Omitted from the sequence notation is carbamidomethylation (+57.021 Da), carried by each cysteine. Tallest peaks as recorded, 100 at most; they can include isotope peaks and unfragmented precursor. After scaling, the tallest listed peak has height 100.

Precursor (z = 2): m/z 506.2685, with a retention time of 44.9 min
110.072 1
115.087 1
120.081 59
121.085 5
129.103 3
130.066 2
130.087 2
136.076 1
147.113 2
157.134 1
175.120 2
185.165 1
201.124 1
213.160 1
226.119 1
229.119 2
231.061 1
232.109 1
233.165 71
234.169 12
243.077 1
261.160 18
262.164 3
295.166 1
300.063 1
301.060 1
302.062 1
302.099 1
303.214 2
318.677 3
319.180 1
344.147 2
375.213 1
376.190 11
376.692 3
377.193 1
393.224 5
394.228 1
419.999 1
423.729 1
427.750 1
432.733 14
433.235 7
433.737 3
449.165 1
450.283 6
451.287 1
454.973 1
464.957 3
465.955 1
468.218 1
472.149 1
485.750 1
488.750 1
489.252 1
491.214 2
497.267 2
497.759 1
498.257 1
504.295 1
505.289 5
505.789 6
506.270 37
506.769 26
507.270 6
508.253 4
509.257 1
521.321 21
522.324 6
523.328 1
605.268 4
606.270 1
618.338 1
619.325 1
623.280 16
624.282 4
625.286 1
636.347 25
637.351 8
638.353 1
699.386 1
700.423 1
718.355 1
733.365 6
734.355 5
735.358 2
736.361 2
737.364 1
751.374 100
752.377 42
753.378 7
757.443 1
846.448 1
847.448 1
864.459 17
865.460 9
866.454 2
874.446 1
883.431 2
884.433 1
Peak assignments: 147.113 y(1) +K, 303.214 y(2) +R, 450.283 y(3) +F, 521.321 y(4) +A, 636.347 y(5) +D, 318.677 y(5)++, 751.374 y(6) +D, 864.459 y(7) +L, 432.733 y(7)++, 261.160 b(2) +FL, 376.190 b(3) +D, 491.214 b(4) +D, 129.103 y(1)-H2O, 130.087 y(1)-NH3, 504.295 y(4)-NH3, 618.338 y(5)-H2O, 619.325 y(5)-NH3, 733.365 y(6)-H2O, 734.355 y(6)-NH3, 846.448 y(7)-H2O, 423.729 y(7)-H2O++, 233.165 a(2), 497.267 precursor-H2O++, 497.759 precursor-NH3++, 506.270 precursor++, 201.124 int. LD-CO, 229.119 int. LD, 231.061 int. DD, 302.099 int. DDA, 344.147 int. LDD, 375.213 int. AFR, 449.165 int. DDAF, 120.081 F immonium, 121.085 F immonium 13C, 234.169 a(2) 13C, 262.164 b(2) 13C, 319.180 y(5)++ 13C, 377.193 b(3) 13C, 433.235 y(7)++ 13C, 433.737 y(7)++ 13C2, 451.287 y(3) 13C, 498.257 precursor-NH3++ 13C, 506.769 precursor++ 13C, 507.270 precursor++ 13C2, 522.324 y(4) 13C, 523.328 y(4) 13C2, 637.351 y(5) 13C, 638.353 y(5) 13C2, 735.358 y(6)-NH3 13C, 752.377 y(6) 13C, 753.378 y(6) 13C2, 847.448 y(7)-H2O 13C, 865.460 y(7) 13C
Top candidate: FLDDAFRK
Conf.: secure, 99%
Close rivals: none found
Modifications: none
Molecular formula: C47H70N12O13
Monoisotopic mass: 1010.5185 Da
Mass error: +3.9 ppm
Cleavages seen: 7 of 7
From protein: Cytoplasmic dynein 1 heavy chain 1 (DYNC1H1, Q14204)
Position in protein: 3614-3621
Protein's organism: Homo sapiens
Observed mass: 1010.522 Da

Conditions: Organism(s): Homo sapiens. The fragmentation method was HCD.